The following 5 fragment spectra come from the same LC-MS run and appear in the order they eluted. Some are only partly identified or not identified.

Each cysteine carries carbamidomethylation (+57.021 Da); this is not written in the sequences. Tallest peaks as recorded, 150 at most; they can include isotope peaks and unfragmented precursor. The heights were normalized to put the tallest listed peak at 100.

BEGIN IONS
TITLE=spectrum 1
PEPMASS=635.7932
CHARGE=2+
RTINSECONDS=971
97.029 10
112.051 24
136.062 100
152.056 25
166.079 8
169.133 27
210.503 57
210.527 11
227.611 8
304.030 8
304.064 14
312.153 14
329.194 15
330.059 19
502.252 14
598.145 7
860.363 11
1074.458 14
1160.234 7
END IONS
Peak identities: 502.252 y4, 860.363 y8, 1074.458 y10, 312.153 b3, 169.133 a2
Rank 1: PVDVGGDEPEEK (0.90)
Modified residues: none; Calculated monoisotopic mass: 1269.5725 Da; Share of listed intensity explained: 20%

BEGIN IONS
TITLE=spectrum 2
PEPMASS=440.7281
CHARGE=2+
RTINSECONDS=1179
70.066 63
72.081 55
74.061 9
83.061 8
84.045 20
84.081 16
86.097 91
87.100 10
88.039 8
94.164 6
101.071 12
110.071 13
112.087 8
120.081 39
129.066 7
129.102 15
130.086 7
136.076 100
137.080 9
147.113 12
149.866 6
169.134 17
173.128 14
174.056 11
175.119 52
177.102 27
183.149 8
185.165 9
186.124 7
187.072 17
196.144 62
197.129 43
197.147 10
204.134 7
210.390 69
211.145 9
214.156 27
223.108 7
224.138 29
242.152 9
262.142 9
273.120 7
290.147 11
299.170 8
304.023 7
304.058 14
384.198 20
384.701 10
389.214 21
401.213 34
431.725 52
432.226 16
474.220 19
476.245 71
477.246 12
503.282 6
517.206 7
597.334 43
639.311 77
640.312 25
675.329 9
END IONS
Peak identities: 175.119 y1, 290.147 y2, 389.214 y3, 476.245 y4, 639.311 y5, 242.152 b2, 273.120 y2-NH3, 224.138 b2-H2O, 101.071 a1, 214.156 a2, 431.725 p-H2O++, 72.081 immonium V, 84.045 immonium Q-NH3, 86.097 immonium L/I, 88.039 immonium D, 112.087 immonium R-NH3, 136.076 immonium Y, 87.100 immonium L/I iso1, 137.080 immonium Y iso1, 432.226 p-H2O++ iso1, 477.246 y4 iso1, 640.312 y5 iso1
Rank 1: QLYSVDR (0.99)
Modified residues: none; Calculated monoisotopic mass: 879.4450 Da; Share of listed intensity explained: 51%; Cleavage: one end was not made by the enzyme

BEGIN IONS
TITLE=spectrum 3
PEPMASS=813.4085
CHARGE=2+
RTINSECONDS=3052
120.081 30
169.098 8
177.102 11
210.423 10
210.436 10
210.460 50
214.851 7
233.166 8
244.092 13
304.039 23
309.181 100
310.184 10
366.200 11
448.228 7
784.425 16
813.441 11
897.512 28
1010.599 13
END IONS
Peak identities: 784.425 y7, 897.512 y8, 1010.599 y9, 244.092 b2
Rank 1: NENEEILERPAQLA (0.90)
Modified residues: none; Calculated monoisotopic mass: 1624.8057 Da; Share of listed intensity explained: 19%; Cleavage: one end was not made by the enzyme

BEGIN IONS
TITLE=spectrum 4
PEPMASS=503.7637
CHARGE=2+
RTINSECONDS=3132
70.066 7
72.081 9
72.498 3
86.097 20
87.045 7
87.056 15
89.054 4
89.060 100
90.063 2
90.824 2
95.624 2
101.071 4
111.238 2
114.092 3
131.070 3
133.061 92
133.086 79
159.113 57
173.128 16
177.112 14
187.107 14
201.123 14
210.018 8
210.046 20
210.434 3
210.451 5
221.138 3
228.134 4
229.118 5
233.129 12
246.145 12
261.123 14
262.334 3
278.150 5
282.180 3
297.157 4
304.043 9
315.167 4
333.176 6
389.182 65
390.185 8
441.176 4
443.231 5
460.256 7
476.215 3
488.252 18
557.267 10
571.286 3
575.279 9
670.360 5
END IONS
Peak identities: 133.061 y1, 228.134 b2, 315.167 b3, 575.279 b5, 297.157 b3-H2O, 557.267 b5-H2O, 72.081 immonium V, 86.097 immonium L/I, 87.056 immonium N
Rank 1: LNSLM(ox)SLVN (0.80); else LNSLM(ox)SVLN (0.15)

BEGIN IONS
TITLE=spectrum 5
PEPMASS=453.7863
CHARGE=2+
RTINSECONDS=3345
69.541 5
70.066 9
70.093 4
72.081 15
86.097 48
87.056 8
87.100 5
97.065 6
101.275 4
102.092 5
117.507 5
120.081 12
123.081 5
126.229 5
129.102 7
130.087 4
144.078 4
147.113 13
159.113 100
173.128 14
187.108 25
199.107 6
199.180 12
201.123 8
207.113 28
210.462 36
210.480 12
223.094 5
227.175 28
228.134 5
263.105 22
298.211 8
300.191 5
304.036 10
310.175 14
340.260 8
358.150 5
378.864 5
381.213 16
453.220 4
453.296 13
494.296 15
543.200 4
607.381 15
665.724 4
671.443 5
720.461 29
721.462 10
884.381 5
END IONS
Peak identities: 147.113 y1, 310.175 y2, 381.213 y3, 494.296 y4, 607.381 y5, 720.461 y6, 187.108 b2, 300.191 b3, 129.102 y1-H2O, 130.087 y1-NH3, 159.113 a2, 199.180 internal LL-CO, 227.175 internal LL, 298.211 internal LLA, 340.260 internal LLL, 72.081 immonium V, 86.097 immonium L/I, 87.100 immonium L/I iso1, 721.462 y6 iso1
Rank 1: SVLLLAYK (0.99)
Modified residues: none; Calculated monoisotopic mass: 905.5586 Da; Share of listed intensity explained: 59%

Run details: Digest: trypsin. Acquisition was done on Q Exactive HF.